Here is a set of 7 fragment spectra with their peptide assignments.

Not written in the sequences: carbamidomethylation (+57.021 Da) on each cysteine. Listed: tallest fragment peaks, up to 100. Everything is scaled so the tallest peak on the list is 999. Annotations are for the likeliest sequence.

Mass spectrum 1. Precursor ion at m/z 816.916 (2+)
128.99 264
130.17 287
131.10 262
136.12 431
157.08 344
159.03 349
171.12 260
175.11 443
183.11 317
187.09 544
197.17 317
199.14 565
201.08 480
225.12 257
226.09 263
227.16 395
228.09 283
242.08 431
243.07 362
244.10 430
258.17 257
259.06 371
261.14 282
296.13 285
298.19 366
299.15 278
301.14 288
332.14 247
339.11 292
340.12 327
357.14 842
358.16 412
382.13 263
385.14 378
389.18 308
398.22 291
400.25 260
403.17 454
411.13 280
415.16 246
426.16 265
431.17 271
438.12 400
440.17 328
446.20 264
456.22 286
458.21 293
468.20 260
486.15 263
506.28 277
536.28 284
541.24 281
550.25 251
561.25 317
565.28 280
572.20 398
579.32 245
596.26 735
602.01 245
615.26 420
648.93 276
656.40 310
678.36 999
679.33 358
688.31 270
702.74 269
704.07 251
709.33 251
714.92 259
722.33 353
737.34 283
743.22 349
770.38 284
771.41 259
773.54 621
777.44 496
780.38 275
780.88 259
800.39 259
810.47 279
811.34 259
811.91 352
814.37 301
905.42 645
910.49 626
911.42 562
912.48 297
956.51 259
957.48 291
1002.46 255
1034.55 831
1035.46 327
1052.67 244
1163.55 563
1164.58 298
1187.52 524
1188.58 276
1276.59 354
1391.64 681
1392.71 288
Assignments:
175.11,y1 +R
506.28,y4 +MVT
678.36,y6 +AT
777.44,y7 +V
389.18,y7++
905.42,y8 +Q
1034.55,y9 +E
1163.55,y10 +E
1276.59,y11 +L
1391.64,y12 +D
242.08,b2 +LQ
357.14,b3 +D
157.08,y1-H2O
258.17,y2-H2O
225.12,b2-NH3
339.11,b3-H2O
340.12,b3-NH3
679.33,y6 iso1
1035.46,y9 iso1
1164.58,y10 iso1
1392.71,y12 iso1
Match: LQDLEEQVATMVTR
Match probability: 0.99
Next best: -
Explained intensity: 27%

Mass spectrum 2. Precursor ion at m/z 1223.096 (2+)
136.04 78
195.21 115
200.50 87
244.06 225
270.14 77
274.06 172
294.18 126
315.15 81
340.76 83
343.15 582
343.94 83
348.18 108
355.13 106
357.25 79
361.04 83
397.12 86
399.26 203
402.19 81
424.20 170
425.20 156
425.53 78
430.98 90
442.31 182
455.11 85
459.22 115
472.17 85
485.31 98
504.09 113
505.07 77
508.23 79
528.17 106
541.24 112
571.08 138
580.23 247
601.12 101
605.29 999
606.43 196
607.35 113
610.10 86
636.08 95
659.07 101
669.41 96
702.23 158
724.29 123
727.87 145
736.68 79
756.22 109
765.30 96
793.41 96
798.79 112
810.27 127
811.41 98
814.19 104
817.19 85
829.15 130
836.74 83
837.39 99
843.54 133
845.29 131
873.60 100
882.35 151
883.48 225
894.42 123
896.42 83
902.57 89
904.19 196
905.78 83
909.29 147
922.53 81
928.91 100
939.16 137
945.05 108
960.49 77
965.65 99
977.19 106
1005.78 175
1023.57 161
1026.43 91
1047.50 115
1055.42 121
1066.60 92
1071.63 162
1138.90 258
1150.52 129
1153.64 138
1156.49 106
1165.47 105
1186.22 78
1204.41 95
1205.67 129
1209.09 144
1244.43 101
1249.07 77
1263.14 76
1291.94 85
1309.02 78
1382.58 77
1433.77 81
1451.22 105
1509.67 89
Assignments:
508.23,y4
605.29,y5 +P
922.53,y8 +TTD
1156.49,y10 +SF
736.68,y13++ +AED
902.57,y16++ +NAF
244.06,b2 +QD
343.15,b3 +V
442.31,b4 +V
756.22,b7 +LSN
1382.58,y12-H2O
424.20,b4-H2O
315.15,a3
810.27,b8-NH3 or y14++
136.04,immonium Y
606.43,y5 iso1
Match: QDVVLSNAFAEDSFTTDPYVVK
Match probability: 0.98
Next best: -
Explained intensity: 25%

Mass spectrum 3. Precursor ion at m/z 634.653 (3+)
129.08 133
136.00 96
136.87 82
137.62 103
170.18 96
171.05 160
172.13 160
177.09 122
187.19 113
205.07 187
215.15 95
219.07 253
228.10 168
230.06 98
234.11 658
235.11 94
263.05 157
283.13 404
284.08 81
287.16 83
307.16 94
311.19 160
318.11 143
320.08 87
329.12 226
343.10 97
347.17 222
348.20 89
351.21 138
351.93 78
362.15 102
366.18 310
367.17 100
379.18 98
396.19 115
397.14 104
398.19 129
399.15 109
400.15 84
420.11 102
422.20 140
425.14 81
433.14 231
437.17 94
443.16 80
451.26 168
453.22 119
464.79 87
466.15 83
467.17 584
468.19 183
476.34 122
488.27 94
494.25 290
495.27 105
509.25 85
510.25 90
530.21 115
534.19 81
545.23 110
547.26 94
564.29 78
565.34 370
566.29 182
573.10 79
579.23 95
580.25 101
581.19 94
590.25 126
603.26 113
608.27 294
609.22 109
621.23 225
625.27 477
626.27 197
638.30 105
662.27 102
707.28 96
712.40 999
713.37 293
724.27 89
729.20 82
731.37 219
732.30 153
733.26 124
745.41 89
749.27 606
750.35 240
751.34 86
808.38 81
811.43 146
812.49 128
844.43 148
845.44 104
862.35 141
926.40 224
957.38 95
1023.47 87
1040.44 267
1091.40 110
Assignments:
234.11,y2 +SK
347.17,y3 +I
494.25,y4 +F
565.34,y5 +A
283.13,y5++
712.40,y6 +F
811.43,y7 +V
926.40,y8 +D
1040.44,y9 +N
205.07,b2 +FG
467.17,b4 +FD
564.29,b5 +P
621.23,b6 +G
749.27,b7 +Q
862.35,b8 +L
1091.40,b10 +ND
129.08,y1-H2O
547.26,y5-H2O
603.26,b6-H2O
177.09,a2
468.19,b4 iso1
495.27,y4 iso1
566.29,y5 iso1
713.37,y6 iso1
750.35,b7 iso1
Match: FGFDPGQLNDVFAFISK
Match probability: 0.99
Next best: -
Explained intensity: 43%

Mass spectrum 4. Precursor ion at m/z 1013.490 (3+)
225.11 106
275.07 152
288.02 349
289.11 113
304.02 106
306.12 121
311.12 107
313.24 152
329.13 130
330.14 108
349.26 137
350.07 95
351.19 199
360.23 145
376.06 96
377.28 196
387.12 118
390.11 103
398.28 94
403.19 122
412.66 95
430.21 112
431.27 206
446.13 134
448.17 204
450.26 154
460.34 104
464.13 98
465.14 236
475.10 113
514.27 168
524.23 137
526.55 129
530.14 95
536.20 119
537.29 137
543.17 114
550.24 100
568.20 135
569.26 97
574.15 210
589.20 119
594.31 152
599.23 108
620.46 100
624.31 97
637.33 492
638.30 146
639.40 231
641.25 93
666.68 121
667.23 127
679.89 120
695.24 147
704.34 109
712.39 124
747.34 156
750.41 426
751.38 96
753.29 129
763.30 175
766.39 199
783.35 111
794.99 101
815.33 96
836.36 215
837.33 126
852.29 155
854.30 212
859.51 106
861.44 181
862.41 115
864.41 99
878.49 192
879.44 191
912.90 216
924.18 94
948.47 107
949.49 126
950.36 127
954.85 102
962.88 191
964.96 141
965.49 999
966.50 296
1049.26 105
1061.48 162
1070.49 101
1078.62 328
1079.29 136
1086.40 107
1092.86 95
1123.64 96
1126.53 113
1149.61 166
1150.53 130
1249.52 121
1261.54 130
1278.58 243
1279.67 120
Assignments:
351.19,y3 +GFK
465.14,y4 +N
536.20,y5 +A
637.33,y6 +T
750.41,y7 +I
878.49,y8 +Q
965.49,y9 +S
1078.62,y10 +I
1149.61,y11 +A
306.12,b3 +ASF
639.40,b6 +AVY
753.29,b7 +N
854.30,b8 +T
861.44,y8-NH3
948.47,y9-NH3
836.36,b8-H2O
949.49,b9-H2O
1278.58,y12 or b24-H2O++
638.30,y6 iso1
751.38,y7 iso1
862.41,y8-NH3 iso1
966.50,y9 iso1
1150.53,y11 iso1
Match: ASFAVYNTLADCNSFVEAISQITANGFK
Match probability: 0.99
Next best: -
Explained intensity: 35%

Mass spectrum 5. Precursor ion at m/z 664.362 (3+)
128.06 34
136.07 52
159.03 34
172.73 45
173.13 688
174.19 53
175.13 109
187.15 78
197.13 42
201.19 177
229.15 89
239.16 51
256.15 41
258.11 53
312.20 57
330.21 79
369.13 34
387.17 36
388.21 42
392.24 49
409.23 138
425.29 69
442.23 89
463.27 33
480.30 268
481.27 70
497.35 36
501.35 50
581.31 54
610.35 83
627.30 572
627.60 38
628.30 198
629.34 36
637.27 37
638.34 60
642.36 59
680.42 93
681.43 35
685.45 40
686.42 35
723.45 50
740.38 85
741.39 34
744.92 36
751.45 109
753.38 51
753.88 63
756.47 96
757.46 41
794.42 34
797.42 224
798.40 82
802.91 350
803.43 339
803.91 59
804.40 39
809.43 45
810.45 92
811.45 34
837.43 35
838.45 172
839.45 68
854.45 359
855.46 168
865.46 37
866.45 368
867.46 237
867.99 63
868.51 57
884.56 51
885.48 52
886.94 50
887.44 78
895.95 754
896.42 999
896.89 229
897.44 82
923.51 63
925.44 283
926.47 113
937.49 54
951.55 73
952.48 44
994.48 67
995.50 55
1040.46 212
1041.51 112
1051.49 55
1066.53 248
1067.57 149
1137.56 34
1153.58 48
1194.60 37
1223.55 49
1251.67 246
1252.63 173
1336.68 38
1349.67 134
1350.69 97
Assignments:
175.13,y1 +R
409.23,y3 +YA
480.30,y4 +A
627.30,y5 +F
740.38,y6 +L
797.42,y7 +G
854.45,y8 +G
925.44,y9 +A
1040.46,y10 +D
1153.58,y11 +I
1349.67,y13 +PV
753.38,y14++ +R
802.91,y15++ +V
896.42,y17++ +GE
201.19,b2 +SL
258.11,b3 +G
387.17,b4 +E
642.36,b6 +VR
838.45,b8 +PV
951.55,b9 +I
1066.53,b10 +D
1137.56,b11 +A
1194.60,b12 +G
1251.67,b13 +G
756.47,b15++ +LF
229.15,y2-NH3
610.35,y5-NH3
837.43,y8-NH3
369.13,b4-H2O
173.13,a2
810.45,a8
136.07,immonium Y
481.27,y4 iso1
741.39,y6 iso1
798.40,y7 iso1
839.45,b8 iso1
855.46,y8 iso1
926.47,y9 iso1
1041.51,y10 iso1
1067.57,b10 iso1
1350.69,y13 iso1
Match: SLGEVRPVIDAGGLFAYAR
Match probability: 0.99
Next best: -
Explained intensity: 58%

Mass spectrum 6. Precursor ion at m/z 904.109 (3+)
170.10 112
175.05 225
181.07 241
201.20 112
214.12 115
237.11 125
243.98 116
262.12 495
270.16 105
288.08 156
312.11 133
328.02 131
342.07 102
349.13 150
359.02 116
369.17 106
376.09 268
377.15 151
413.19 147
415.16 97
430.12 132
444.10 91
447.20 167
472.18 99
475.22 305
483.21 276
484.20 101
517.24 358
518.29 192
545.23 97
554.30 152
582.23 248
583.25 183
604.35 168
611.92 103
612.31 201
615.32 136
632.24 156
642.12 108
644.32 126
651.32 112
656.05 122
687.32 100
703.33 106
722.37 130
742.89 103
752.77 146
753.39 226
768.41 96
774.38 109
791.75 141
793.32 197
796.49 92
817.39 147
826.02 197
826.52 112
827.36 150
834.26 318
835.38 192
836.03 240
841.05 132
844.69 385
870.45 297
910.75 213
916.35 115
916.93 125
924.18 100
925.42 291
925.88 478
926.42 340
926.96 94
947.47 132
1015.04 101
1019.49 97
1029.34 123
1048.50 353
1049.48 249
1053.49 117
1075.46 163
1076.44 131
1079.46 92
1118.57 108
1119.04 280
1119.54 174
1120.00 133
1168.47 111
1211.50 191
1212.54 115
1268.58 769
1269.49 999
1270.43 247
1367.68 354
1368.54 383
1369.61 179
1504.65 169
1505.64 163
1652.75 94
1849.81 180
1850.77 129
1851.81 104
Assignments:
175.05,y1 +R
517.24,y4 +NLD
632.24,y5 +D
834.26,y7 +TT
947.47,y8 +I
1048.50,y9 +T
1211.50,y10 +Y
1268.58,y11 +G
1367.68,y12 +V
1504.65,y13 +H
752.77,y13++
826.52,y14++ +F
1849.81,y16 +PT
925.88,y16++
1119.04,y20++
262.12,b2 +NM[+15.9949]
376.09,b3 +N
475.22,b4 +V
447.20,a4
835.38,y7 iso1
1049.48,y9 iso1
1212.54,y10 iso1
1505.64,y13 iso1
1850.77,y16 iso1
Match: NM[+15.9949]NVSLSVPTFHVGYTITTDNLDR
Match probability: 0.99
Next best: -
Explained intensity: 34%

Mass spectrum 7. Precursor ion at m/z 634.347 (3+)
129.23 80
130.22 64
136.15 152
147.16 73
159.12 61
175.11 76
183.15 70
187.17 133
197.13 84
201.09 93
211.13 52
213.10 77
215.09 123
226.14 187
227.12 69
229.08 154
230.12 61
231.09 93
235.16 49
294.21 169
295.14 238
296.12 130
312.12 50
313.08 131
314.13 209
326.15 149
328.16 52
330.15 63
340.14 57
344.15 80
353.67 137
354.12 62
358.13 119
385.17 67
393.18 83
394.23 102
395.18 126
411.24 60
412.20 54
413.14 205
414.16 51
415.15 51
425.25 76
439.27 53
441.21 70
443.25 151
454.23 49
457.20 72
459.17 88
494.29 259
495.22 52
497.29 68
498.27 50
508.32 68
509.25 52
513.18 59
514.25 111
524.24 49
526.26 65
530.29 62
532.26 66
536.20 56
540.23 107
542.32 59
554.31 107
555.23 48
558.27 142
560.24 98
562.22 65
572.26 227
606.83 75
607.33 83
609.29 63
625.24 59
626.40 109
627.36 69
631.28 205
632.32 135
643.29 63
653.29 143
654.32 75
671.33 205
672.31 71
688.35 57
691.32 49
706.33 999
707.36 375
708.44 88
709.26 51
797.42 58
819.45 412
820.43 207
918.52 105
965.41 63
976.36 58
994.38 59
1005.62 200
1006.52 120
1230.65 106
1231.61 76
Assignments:
147.16,y1 +K
294.21,y2 +F
393.18,y3 +V
494.29,y4 +T
609.29,y5 +D
706.33,y6 +P
353.67,y6++
819.45,y7 +L
918.52,y8 +V
1005.62,y9 +S
1230.65,y11 +PQ
215.09,b2 +LT
344.15,b3 +E
443.25,b4 +V
572.26,b5 +E
671.33,b6 +V
688.35,y6-H2O
558.27,y10-H2O++
326.15,b3-H2O
425.25,b4-H2O
554.31,b5-H2O
653.29,b6-H2O
187.17,a2
197.13,b2-H2O or y3++
495.22,y4 iso1
555.23,b5-H2O iso1
654.32,b6-H2O iso1
672.31,b6 iso1
707.36,y6 iso1
820.43,y7 iso1
1006.52,y9 iso1
1231.61,y11 iso1
Match: LTEVEVPQSVLPDTVFK
Match probability: 0.99
Next best: -
Explained intensity: 48%

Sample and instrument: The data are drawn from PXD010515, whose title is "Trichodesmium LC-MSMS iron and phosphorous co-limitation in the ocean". Sampled organism(s): Trichodesmium erythraeum IMS101. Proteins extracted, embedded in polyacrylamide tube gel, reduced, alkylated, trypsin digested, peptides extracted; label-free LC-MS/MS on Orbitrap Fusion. Experimental condition: strain: IMS101. The protease here was trypsin. Instrument for these spectra: Orbitrap Fusion. Fragment masses are of low resolution, good to about 0.5 m/z.